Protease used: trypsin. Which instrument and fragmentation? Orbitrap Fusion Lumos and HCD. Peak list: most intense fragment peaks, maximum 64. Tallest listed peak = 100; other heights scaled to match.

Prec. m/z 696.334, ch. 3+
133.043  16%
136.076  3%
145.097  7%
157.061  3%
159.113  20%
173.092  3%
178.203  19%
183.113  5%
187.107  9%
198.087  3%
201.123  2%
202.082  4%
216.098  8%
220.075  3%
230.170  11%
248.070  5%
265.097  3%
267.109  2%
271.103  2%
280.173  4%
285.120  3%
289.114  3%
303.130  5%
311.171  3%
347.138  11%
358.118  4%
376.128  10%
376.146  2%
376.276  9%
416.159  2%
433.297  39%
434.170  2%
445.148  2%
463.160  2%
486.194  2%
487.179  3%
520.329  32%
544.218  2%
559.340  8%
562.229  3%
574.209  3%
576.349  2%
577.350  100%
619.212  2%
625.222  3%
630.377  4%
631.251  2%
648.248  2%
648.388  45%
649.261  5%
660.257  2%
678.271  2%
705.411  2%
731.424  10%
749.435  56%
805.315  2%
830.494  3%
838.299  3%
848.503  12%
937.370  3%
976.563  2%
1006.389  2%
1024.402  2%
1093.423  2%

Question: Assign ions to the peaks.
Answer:
- y1 +K(tmt), 376.276
- y2 +G, 433.297
- y3 +S, 520.329
- y4 +G, 577.350
- y5 +A, 648.388
- y6 +T, 749.435
- y7 +V, 848.503
- y8 +Q, 976.563
- b2 +SV, 187.107
- b3 +C(cam), 347.138
- b4 +S, 434.170
- b5 +Q, 562.229
- b6 +S, 649.261
- b9 +SSN, 937.370
- b10 +S, 1024.402
- y4-18, 559.340
- y4-18^2, 280.173
- y5-18, 630.377
- y6-18, 731.424
- y7-18, 830.494
- b4-18, 416.159
- b5-18, 544.218
- b6-18, 631.251
- b8-18, 805.315
- b10-18, 1006.389
- b11-18, 1093.423
- a2, 159.113
- int TA-28, 145.097
- int TA, 173.092
- int VT-18, 183.113
- int SQ-18, 198.087
- int VT, 201.123
- int SN, 202.082
- int SQ, 216.098
- int C(cam)S-28, 220.075
- int C(cam)S, 248.070
- int SSN-18, 271.103
- int SQS-18, 285.120
- int SSN, 289.114
- int SQS, 303.130
- int C(cam)SQ-18, 358.118
- int C(cam)SQ, 376.128
- int SSSN, 376.146
- int C(cam)SQS, 463.160
- imm(C(cam)), 133.043
- cleaved tag, 230.170

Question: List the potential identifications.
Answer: SVC(cam)SQSSSNSSQVTAGSGK(tmt)
Estimated confidence: almost certain, 99%

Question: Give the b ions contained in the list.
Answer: b2, b3, b4, b5, b6, b9 and b10.

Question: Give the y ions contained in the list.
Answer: y1, y2, y3, y4, y5, y6, y7 and y8.

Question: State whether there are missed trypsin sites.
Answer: No missed sites.

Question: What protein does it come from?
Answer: CDKN2A-interacting protein (Cdkn2aip, Q8BI72), residues 204 to 222.